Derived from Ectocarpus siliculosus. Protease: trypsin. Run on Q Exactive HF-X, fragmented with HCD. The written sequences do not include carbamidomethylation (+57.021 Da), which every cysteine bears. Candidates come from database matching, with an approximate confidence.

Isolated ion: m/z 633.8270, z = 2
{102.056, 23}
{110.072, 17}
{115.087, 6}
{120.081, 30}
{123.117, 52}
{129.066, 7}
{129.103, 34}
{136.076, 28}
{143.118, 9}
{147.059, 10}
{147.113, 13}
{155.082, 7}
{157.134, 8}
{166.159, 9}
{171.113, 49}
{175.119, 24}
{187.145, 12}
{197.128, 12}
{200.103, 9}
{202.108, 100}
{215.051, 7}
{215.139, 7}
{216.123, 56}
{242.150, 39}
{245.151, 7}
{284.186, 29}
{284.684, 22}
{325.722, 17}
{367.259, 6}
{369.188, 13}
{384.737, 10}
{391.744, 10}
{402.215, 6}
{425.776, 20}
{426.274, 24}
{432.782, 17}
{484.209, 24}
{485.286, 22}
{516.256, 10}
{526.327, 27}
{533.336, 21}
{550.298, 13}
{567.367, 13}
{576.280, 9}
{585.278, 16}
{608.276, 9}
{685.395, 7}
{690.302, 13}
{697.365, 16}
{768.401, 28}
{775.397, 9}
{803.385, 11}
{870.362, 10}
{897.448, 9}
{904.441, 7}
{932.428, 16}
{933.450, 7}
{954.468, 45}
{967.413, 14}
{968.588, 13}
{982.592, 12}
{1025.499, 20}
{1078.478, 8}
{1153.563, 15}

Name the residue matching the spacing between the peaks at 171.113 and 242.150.
Spacing 71.037 -> alanine (A), residue mass 71.037.

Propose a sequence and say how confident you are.
LGAAGEAFFVER - 0.99

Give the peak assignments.
ion	m/z
y_1	175.119
y_4	550.298
y_5	697.365
y_6	768.401
y_7	897.448
y_8	954.468
y_9	1025.499
y_11	1153.563
b_2	171.113
b_3	242.150
a_2	143.118
int(GAA)	200.103
Imm-E	102.056
Imm-F	120.081

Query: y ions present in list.
y1, y4, y5, y6, y7, y8, y9 and y11.

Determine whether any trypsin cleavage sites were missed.
The peptide contains none.

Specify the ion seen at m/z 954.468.
At m/z 954.468 the ion is y_8, which denotes the last 8 residues (GEAFFVER), charge 1+.